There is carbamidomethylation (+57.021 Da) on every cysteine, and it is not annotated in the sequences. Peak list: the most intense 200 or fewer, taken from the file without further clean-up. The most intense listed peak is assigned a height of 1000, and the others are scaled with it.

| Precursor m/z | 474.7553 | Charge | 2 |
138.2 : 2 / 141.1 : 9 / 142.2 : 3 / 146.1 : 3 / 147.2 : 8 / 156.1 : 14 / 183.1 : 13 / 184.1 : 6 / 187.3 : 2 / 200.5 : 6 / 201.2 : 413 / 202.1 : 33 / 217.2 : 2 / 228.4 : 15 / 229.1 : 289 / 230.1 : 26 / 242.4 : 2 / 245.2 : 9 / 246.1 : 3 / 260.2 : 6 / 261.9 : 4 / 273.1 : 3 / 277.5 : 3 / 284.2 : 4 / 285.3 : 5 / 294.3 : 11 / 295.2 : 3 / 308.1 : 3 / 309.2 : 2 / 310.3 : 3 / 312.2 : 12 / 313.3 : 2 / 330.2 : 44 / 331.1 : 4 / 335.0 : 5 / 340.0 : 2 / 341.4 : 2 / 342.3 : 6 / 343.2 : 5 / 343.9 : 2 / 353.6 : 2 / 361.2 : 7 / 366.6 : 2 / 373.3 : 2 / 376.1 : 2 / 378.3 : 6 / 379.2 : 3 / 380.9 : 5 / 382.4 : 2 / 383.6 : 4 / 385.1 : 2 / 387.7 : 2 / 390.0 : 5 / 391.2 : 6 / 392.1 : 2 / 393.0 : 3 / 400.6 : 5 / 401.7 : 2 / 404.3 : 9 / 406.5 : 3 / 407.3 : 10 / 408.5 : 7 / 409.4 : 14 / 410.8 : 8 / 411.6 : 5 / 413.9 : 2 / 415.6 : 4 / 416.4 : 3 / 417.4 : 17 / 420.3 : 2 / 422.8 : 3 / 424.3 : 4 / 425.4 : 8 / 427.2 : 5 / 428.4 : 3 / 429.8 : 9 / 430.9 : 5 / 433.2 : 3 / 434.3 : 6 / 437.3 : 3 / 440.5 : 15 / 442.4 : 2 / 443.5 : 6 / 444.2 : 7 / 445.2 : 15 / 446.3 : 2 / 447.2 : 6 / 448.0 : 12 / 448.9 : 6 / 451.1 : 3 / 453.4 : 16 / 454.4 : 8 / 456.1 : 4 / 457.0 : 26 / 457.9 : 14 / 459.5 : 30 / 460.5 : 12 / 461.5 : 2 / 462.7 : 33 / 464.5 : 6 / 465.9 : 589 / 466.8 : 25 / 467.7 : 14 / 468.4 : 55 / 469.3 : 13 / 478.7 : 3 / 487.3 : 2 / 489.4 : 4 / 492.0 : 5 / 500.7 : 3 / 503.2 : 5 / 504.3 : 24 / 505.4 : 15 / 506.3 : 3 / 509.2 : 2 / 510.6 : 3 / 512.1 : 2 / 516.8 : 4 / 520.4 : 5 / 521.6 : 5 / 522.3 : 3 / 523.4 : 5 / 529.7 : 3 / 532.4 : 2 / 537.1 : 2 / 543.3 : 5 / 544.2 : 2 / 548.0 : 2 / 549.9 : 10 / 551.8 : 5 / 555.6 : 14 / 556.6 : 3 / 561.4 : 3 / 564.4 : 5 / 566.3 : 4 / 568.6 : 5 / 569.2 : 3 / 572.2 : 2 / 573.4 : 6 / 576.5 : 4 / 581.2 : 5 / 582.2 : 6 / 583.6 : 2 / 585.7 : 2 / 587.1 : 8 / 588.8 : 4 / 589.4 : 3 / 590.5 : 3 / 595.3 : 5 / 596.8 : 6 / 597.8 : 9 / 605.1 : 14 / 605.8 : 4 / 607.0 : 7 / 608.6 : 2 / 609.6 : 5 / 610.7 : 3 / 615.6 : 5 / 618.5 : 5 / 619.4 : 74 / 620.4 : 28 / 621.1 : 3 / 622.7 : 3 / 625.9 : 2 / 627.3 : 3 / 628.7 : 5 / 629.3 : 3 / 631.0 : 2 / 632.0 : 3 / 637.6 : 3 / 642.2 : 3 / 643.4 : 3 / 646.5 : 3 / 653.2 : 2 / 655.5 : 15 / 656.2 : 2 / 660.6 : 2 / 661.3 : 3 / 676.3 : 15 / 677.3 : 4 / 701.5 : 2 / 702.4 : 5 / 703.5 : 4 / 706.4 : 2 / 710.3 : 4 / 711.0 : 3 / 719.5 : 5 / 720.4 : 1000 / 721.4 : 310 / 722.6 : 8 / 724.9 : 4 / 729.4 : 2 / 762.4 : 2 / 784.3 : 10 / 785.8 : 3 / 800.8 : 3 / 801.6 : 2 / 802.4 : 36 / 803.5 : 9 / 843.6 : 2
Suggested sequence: DITDPIFK
Estimated probability: 99%
Modified residues: none; Chemical formula: C44H69N9O14; Calculated mass: 947.4964 Da; Explained intensity: 71%; Cleavages seen: 4 of 7; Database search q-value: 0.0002; Protein: HTH tetR-type domain-containing protein (B2M23_20625, A0AAC9QXY5); Position in protein: 122-129; Residues whose order the peaks leave open: D1-I2, P5-F7
Fragment annotation: 201.2 [a2], 229.1 [b2], 330.2 [b3], 465.9 [prec-H2O²⁺], 504.3 [y4], 619.4 [y5], 620.4 [y5+i], 720.4 [y6], 721.4 [y6+i], 802.4 [b7], 803.5 [b7+i]

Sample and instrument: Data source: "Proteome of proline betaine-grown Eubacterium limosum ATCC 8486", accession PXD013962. The origin of the sample is Eubacterium limosum. Experimental condition: strain: ATCC 8486; material: cells; medium: defined medium with 50 mM proline betaine; treatment: growth substrate proline betaine. For digestion, trypsin was used. Acquired on Orbitrap Fusion. The fragment scans are low resolution (about ±0.5 m/z).